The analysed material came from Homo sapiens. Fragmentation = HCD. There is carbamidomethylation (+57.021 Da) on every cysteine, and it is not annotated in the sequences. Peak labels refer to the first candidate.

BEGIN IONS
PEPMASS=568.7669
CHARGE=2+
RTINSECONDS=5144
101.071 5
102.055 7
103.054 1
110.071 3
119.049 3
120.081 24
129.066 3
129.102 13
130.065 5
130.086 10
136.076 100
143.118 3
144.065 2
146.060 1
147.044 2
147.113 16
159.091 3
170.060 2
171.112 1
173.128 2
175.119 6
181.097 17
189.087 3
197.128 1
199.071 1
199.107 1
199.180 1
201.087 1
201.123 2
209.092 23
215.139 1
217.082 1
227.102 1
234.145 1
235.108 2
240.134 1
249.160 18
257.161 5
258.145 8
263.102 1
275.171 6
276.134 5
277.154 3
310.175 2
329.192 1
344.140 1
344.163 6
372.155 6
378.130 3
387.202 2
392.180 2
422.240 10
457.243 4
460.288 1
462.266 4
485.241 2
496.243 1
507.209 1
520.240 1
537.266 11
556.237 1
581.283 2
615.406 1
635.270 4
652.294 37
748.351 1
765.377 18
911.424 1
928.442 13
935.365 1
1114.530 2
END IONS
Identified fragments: 147.113 y1 | 275.171 y2 | 422.240 y3 | 537.266 y4 | 652.294 y5 | 765.377 y6 | 928.442 y7 | 209.092 b2 | 372.155 b3 | 485.241 b4 | 129.102 y1-H2O | 130.086 y1-NH3 | 257.161 y2-H2O | 258.145 y2-NH3 | 520.240 y4-NH3 | 635.270 y5-NH3 | 748.351 y6-NH3 | 181.097 a2 | 344.163 a3 | 457.243 a4 | 235.108 DF-CO internal | 249.160 YL-CO internal | 263.102 DF internal | 276.134 FQ internal | 277.154 YL internal | 378.130 DDF internal | 392.180 YLD internal | 507.209 YLDD internal | 101.071 imm(Q) | 120.081 imm(F) | 136.076 imm(Y)
Best match: (pyro)-QPYLDDFQK
Confidence in the match: 99%
Precursor error: +0.6 ppm
Backbone bonds with an ion: 7 of 8
Protein: Apolipoprotein A-I (APOA1, P02647)
Residues: 122-130
Protein's organism: Homo sapiens
Order not fixed by the main ion series: Q1-P2